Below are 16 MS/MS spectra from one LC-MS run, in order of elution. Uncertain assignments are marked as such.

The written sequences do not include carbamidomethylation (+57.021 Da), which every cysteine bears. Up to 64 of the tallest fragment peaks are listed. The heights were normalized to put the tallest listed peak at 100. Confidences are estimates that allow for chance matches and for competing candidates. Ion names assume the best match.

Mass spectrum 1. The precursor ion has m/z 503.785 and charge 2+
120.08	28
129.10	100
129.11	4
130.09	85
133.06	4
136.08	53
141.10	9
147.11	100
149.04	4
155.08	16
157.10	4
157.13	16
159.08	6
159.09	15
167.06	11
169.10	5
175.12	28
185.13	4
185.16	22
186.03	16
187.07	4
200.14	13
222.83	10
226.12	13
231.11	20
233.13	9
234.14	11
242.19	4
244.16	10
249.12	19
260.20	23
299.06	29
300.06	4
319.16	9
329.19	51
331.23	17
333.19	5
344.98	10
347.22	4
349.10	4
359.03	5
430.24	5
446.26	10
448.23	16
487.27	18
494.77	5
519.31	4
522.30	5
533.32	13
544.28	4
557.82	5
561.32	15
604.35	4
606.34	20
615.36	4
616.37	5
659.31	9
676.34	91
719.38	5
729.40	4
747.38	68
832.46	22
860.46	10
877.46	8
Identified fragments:
129.10  y1-H2O+
147.11  y1+
676.34  b6+
130.09  y1-NH3+
747.38  b7+
136.08  imm(Y)
260.20  y2+
832.46  a8+
331.23  y3+
448.23  b4+
157.13  AL-CO internal
561.32  b5+
533.32  a5+
446.26  y4+
860.46  b8+
659.31  b6-NH3+
159.08  N(deam)A-CO internal
719.38  a7+
129.11  a1+
242.19  y2-H2O+
187.07  N(deam)A internal
185.13  AL internal
Best match: RGAYLN(deam)ALK (near certain)

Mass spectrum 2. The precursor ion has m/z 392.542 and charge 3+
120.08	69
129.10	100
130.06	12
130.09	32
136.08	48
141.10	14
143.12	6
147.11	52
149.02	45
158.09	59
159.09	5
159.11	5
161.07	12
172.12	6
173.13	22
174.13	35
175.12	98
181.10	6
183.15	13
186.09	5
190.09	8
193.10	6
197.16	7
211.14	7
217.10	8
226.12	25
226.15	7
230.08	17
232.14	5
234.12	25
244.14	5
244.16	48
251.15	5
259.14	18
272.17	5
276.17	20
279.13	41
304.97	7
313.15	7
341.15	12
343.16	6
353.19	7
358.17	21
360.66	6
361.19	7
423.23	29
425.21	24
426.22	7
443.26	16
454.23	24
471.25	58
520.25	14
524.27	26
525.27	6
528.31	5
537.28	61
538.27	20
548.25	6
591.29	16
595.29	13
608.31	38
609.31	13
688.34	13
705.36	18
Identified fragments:
175.12  y1+
120.08  imm(F)
537.28  y4+
158.09  y1-NH3+
471.25  b4+
608.31  y5+
423.23  y3+
226.12  b2-NH3+
454.23  b4-NH3+
358.17  b3+
276.17  y2+
705.36  y6+
259.14  y2-NH3+
230.08  NN(deam) internal
591.29  y5-NH3+
520.25  y4-NH3+
183.15  IP-CO internal
688.34  y6-NH3+
341.15  b3-NH3+
353.19  y6++
211.14  IP internal
343.16  NN(deam)I internal
186.09  AN internal
Best match: KNN(deam)IPANFTR (toss-up); or KN(deam)NIPANFTR (toss-up)
These differ only in where the modification sits.

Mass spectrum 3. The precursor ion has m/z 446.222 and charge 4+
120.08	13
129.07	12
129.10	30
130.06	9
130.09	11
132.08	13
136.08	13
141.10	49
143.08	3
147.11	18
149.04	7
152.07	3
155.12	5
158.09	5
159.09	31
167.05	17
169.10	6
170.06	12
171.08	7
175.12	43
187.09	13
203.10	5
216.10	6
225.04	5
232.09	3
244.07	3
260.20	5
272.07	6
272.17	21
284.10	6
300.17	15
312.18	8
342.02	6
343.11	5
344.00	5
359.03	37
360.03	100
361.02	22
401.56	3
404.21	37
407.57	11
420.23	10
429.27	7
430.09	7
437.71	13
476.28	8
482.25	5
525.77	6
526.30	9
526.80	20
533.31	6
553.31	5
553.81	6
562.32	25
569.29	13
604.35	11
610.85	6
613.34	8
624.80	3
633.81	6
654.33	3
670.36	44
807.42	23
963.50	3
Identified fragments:
670.36  y6+
175.12  y1+
404.21  y7++
159.09  imm(W)
807.42  y7+
272.17  a2+
300.17  b2+
569.29  y11++
526.30  y4+
312.18  y2+
613.34  y5+
633.81  y12++
525.77  y10++
158.09  y1-NH3+
482.25  y9++
624.80  y12-H2O++
232.09  SSG internal
Best match: LWNTESSGVHGSTLHR as its M+1 isotope (near certain)

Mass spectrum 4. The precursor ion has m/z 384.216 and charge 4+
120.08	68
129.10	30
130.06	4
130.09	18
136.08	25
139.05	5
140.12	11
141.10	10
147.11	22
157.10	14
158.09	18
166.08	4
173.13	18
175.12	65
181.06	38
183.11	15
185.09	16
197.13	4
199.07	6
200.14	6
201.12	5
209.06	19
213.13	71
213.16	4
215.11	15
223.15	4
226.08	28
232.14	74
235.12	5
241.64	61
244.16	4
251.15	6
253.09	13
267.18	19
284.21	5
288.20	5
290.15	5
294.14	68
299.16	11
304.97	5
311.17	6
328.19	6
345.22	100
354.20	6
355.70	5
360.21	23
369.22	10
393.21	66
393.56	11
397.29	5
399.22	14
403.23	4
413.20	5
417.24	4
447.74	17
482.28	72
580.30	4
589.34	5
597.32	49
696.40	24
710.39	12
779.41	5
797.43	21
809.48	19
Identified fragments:
345.22  y3+
232.14  y2+
482.28  y4+
175.12  y1+
241.64  y4++
226.08  b2-H2O+
360.21  y9+++
797.43  y7+
173.13  SL-CO internal
158.09  y1-NH3+
447.74  y8++
185.09  PS internal
215.11  y2-NH3+
183.11  SL-H2O internal
157.10  PS-CO internal
399.22  y7++
253.09  DH internal
710.39  y6+
299.16  y5++
369.22  R(me2)PS internal
251.15  HL internal
328.19  y3-NH3+
397.29  LVR(me2) internal
284.21  VR(me2) internal
413.20  PSLD internal
355.70  y6++
201.12  SL internal
290.15  y5-H2O++
779.41  y7-H2O+
589.34  y10++
223.15  HL-CO internal
213.16  LV internal
Best match: ENLVR(me2)PSLDHLGR (very likely)

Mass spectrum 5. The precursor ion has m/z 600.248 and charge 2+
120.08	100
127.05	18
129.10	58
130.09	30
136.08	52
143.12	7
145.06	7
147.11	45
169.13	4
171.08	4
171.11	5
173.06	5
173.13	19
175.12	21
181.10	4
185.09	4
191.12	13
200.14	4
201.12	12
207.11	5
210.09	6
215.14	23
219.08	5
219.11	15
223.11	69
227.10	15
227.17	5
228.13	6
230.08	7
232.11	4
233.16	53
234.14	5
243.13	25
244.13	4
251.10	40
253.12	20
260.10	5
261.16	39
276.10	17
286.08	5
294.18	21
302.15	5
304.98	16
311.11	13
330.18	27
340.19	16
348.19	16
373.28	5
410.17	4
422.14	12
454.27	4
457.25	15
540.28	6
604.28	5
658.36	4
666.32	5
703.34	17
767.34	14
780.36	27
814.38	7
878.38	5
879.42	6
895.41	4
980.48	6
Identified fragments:
120.08  imm(F)
129.10  y1-H2O+
136.08  imm(Y)
147.11  y1+
130.09  y1-NH3+
294.18  y2+
703.34  y5-CH4SO+
276.10  a3+
457.25  y3+
767.34  y5+
145.06  a2+
540.28  y4-CH4SO+
878.38  y6-NH3+
286.08  b3-H2O+
604.28  y4+
173.06  b2+
895.41  y6+
Best match: GDMQYM(ox)YFK as its M+1 isotope (near certain)

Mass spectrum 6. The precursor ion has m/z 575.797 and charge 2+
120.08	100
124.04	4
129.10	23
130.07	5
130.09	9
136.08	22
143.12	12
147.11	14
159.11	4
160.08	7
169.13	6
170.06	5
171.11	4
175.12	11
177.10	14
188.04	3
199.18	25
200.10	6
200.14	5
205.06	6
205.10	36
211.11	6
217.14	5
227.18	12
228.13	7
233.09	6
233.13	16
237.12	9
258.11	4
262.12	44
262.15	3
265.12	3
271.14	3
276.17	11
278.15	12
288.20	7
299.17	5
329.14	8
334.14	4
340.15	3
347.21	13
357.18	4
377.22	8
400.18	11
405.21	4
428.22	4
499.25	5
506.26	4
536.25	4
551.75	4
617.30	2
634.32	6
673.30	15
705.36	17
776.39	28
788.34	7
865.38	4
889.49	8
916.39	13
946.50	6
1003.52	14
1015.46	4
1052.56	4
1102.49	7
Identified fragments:
120.08  imm(F)
262.12  b3+
205.10  b2+
776.39  y7+
129.10  y1-H2O+
705.36  y6+
147.11  y1+
177.10  a2+
1003.52  y10+
278.15  y2+
143.12  GL-CO internal
400.18  AAQE internal
130.09  y1-NH3+
377.22  y3+
329.14  AQE internal
228.13  GGL internal
634.32  y5+
946.50  y9+
200.10  AQ internal
299.17  GGLA internal
357.18  QEV internal
428.22  AQEV internal
506.26  y4+
258.11  QE internal
171.11  GL internal
271.14  AAQ internal
617.30  y5-NH3+
Best match: FGGLAAQEVMK (near certain)
Peptide ends: one end was not made by the enzyme

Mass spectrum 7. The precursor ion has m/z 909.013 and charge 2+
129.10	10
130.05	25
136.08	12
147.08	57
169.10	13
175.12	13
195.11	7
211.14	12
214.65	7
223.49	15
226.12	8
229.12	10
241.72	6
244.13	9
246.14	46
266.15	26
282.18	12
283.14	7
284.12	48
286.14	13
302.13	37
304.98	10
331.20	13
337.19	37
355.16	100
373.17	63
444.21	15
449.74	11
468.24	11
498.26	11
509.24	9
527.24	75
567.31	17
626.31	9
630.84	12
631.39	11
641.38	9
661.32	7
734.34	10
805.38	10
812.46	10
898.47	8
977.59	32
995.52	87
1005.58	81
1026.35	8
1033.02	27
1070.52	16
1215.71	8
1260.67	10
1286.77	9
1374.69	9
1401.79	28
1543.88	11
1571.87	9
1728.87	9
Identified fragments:
1005.58  b10+
147.08  y1+
246.14  y2+
977.59  a10+
1401.79  b14+
266.15  PAP internal
130.05  y1-NH3+
567.31  PLAN(deam)AV internal
286.14  N(deam)AV internal
282.18  PLA internal
468.24  b5-NH3+
229.12  y2-NH3+
812.46  y8+
1286.77  b13+
641.38  b6+
1571.87  b16+
1215.71  b12+
Best match: ATLAQRPAPVPLAN(deam)AVVQ (very likely)

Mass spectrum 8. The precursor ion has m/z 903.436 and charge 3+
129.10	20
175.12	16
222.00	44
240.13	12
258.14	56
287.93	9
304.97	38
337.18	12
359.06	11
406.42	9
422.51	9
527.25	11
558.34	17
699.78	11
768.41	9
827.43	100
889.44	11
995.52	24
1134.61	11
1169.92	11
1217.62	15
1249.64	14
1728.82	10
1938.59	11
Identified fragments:
827.43  y9+
258.14  b3+
558.34  y6+
175.12  y1+
1249.64  y13+
240.13  b3-H2O+
337.18  y7++
1134.61  y12+
889.44  y19++
Best match: SGLLGQM(ox)NNPSTSGVN(deam)GHLPGDALAAGR (very likely)

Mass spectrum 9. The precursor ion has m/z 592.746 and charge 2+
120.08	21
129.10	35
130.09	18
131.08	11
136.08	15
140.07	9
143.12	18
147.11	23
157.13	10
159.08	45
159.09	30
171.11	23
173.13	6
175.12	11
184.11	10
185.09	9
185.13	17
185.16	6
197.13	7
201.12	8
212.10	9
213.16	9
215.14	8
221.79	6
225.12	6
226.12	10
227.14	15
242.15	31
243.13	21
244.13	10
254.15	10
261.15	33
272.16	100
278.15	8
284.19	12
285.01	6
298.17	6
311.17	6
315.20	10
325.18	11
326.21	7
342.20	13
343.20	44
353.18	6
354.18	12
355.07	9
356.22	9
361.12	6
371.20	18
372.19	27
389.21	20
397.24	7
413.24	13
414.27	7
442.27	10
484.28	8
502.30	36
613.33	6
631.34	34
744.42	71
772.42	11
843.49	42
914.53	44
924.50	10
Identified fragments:
129.10  y1-H2O+
261.15  y2+
372.19  b5+
147.11  y1+
130.09  y1-NH3+
354.18  b5-H2O+
244.13  b3+
226.12  b3-H2O+
Best match: AATGACMTCNK (long shot); or QTWMN(deam)NMMK (long shot); or QTWMNN(deam)MMK (long shot)

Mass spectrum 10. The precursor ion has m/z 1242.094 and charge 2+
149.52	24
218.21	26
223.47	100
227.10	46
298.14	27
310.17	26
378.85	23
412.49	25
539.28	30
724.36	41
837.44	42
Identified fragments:
837.44  y7+
724.36  y6+
539.28  y4+
298.14  PEA internal
310.17  y2+
Best match: TTSPEALETHGSFTWLGQTQYK as its M+1 isotope (toss-up)

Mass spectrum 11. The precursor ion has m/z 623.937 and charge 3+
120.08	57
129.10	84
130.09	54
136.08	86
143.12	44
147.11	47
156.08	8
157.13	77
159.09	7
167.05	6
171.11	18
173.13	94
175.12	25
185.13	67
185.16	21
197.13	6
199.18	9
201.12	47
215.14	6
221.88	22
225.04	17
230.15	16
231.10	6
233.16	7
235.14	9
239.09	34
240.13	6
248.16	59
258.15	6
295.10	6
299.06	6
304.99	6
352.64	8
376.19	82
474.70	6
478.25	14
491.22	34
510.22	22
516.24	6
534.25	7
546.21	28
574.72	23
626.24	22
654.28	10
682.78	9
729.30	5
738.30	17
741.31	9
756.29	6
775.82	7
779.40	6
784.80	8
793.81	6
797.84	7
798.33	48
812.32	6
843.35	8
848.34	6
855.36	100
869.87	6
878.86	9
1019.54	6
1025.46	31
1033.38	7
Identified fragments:
136.08  imm(Y)
129.10  y1-H2O+
157.13  a2+
185.13  b2+
248.16  y2+
120.08  imm(F)
130.09  y1-NH3+
147.11  y1+
230.15  y2-H2O+
478.25  y4+
878.86  y15++
843.35  y14++
784.80  y13-H2O++
779.40  y7+
793.81  y13++
869.87  y15-H2O++
Best match: IAVYSCPFDGMITETK, carrying a calcium ion in place of two protons (+37.947 Da) at an undetermined site (toss-up)

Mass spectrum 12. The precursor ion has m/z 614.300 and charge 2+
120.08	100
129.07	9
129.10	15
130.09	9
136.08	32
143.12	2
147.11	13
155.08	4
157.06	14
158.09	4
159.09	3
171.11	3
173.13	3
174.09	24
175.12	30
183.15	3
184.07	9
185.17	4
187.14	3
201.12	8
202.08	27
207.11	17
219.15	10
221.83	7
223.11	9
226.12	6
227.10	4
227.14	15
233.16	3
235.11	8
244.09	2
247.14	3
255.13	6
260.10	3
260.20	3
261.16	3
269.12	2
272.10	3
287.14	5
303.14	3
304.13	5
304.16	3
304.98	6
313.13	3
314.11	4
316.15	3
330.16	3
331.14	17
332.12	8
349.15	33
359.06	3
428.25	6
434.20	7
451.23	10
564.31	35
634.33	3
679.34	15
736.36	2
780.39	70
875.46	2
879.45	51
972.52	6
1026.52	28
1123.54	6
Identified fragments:
120.08  imm(F)
780.39  y6+
879.45  y7+
564.31  y4+
349.15  b3+
175.12  y1+
1026.52  y8+
202.08  b2+
174.09  a2+
207.11  SF-CO internal
331.14  b3-H2O+
679.34  y5+
451.23  y3+
219.15  FV-CO internal
184.07  b2-H2O+
332.12  b3-NH3+
235.11  SF internal
201.12  VT internal
434.20  y3-NH3+
287.14  y2-NH3+
158.09  y1-NH3+
233.16  IF-CO internal
330.16  TDI internal
247.14  FV internal
316.15  VTD internal
261.16  IF internal
173.13  VT-CO internal
304.16  y2+
Best match: NSFVTDIFER (near certain)
Peptide ends: one end was not made by the enzyme

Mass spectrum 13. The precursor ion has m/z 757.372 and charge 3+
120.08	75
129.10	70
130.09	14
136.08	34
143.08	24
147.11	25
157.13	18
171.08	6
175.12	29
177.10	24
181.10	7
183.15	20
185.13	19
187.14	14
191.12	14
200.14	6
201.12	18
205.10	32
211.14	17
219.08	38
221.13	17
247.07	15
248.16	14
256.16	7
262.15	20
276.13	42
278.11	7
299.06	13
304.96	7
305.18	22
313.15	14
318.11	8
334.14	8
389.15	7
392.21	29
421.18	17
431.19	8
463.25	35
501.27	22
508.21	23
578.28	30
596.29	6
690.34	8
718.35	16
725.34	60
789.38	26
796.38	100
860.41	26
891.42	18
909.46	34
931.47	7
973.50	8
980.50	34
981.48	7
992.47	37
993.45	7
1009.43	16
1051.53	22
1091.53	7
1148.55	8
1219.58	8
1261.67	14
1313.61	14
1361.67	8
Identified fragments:
796.38  y8+
120.08  imm(F)
129.10  y1-H2O+
725.34  y7+
219.08  N(deam)M-CO internal
463.25  y5+
980.50  y10+
909.46  y9+
578.28  y6+
392.21  y4+
147.11  y1+
143.08  b2+
508.21  PAHDS internal
305.18  y3+
1051.53  y11+
183.15  IP-CO internal
185.13  LA internal
157.13  LA-CO internal
211.14  IP internal
421.18  PAHD internal
1009.43  b10+
247.07  N(deam)M internal
248.16  y2+
1261.67  y13+
130.09  y1-NH3+
318.11  AN(deam)M internal
334.14  AFD internal
431.19  AN(deam)MI internal
1219.58  b12+
1091.53  y22-NH3++
389.15  b4+
256.16  LAA internal
Best match: AAN(deam)MIPAHDSPLAALAFDASGTK (near certain)

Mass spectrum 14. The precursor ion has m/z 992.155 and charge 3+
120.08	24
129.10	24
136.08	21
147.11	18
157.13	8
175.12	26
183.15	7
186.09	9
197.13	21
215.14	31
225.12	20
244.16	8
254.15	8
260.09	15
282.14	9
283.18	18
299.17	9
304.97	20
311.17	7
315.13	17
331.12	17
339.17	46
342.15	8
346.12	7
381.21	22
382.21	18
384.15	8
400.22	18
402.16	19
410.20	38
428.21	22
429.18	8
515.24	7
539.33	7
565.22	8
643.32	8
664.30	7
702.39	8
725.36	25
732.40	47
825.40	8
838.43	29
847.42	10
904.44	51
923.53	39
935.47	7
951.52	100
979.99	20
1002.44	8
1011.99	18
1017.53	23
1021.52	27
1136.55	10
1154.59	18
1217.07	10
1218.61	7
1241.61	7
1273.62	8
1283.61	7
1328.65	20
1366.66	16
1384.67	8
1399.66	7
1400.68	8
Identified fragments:
951.52  b9+
923.53  a9+
838.43  b8+
1021.52  y9+
725.36  b7+
120.08  imm(F)
129.10  y1-H2O+
381.21  y3+
136.08  imm(Y)
979.99  y18-CH4SO++
1011.99  y18++
147.11  y1+
1366.66  y12-H2O+
1136.55  y10+
429.18  PPM(ox)S internal
342.15  PPM(ox) internal
1384.67  y12+
825.40  y7+
346.12  SEE internal
1283.61  y11+
Best match: DRPAAVDLLPPM(ox)SPLTFDPVSEEVYAK as its M+1 isotope (very likely)

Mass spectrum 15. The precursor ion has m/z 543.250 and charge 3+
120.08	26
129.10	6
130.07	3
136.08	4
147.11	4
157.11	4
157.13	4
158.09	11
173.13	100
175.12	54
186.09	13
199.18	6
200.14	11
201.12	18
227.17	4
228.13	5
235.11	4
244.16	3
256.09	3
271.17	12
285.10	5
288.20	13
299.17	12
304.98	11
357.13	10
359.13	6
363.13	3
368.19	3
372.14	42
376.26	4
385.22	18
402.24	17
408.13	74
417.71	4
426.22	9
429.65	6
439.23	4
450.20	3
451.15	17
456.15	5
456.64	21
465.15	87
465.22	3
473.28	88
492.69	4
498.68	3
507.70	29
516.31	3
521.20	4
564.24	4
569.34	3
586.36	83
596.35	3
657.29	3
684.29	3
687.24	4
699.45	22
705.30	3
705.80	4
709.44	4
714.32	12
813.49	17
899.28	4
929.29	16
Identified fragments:
173.13  a2+
473.28  y4+
586.36  y5+
175.12  y1+
699.45  y6+
201.12  b2+
385.22  y3-NH3+
402.24  y3+
813.49  y7+
929.29  b8+
288.20  y2+
186.09  AN internal
299.17  LAN internal
271.17  y2-NH3+
714.32  y12++
200.14  LN-CO internal
158.09  y1-NH3+
199.18  IL-CO internal
228.13  LN internal
227.17  IL internal
157.11  y1-H2O+
705.80  y12-NH3++
569.34  y5-NH3+
705.30  y12-H2O++
657.29  y11++
Best match: SLNSEMDNILANLR with a calcium ion in place of two protons (+37.947 Da); the site is not settled (very likely)

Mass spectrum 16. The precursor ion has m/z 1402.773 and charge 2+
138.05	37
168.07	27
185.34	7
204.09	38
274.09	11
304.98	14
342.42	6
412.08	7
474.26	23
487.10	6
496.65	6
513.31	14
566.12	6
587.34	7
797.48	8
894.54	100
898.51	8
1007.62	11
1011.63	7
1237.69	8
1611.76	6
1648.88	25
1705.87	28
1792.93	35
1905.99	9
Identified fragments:
894.54  y8+
1792.93  y17+
1705.87  y16+
1648.88  y15+
474.26  y4+
1007.62  y9+
1905.99  y18+
797.48  y7+
898.51  b8+
1237.69  y11+
587.34  y5+
Best match: LLVTELTQLSGPGQETELPPLLGLER as its M+1 isotope (very likely)

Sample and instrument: Taxon: Mus musculus. Experimental condition: material: male germ cells; fraction: fraction 3. Digest: trypsin. Which instrument and fragmentation? Q Exactive HF and HCD.